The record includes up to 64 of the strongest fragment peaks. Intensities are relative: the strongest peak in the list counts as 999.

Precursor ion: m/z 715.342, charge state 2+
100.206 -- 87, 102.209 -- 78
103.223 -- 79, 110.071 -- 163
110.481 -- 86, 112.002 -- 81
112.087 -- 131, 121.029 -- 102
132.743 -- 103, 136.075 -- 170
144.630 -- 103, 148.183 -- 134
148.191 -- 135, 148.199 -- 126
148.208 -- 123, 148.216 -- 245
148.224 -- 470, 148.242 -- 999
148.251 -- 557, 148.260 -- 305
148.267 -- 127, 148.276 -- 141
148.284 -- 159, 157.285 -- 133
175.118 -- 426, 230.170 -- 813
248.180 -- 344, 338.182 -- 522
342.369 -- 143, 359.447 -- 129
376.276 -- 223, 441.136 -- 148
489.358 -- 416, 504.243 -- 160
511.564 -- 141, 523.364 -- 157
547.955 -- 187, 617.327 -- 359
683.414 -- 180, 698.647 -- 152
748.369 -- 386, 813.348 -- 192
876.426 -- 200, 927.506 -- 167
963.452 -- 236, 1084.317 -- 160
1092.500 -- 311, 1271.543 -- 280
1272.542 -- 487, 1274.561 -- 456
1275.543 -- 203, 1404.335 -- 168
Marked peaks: 175.118 = y(1); 338.182 = y(2); 813.348 = y(6); 504.243 = b(2); 617.327 = b(3); 748.369 = b(4); 876.426 = b(5); 963.452 = b(6); 1092.500 = b(7); 112.087 = Imm-R-NH3; 136.075 = Imm-Y; 230.170 = tag ion
Peptide: (+229.16)-C(+57.02)NLMQSEYR, near certain
Calculated monoisotopic mass: 1428.6693 Da
Share of listed intensity explained: 31%
Bond coverage: 7 of 8
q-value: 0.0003
Protein's organism: Felis catus
Observed mass: 1428.669 Da
Order not shown by the fragments: C1-N2

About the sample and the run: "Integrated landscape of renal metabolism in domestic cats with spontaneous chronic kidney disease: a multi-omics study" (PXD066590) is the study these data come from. Sample from Felis catus. Sample conditions: material: kidney cortex. Proteolysis: trypsin. The mass spectrometer used for acquisition was Orbitrap Fusion Lumos.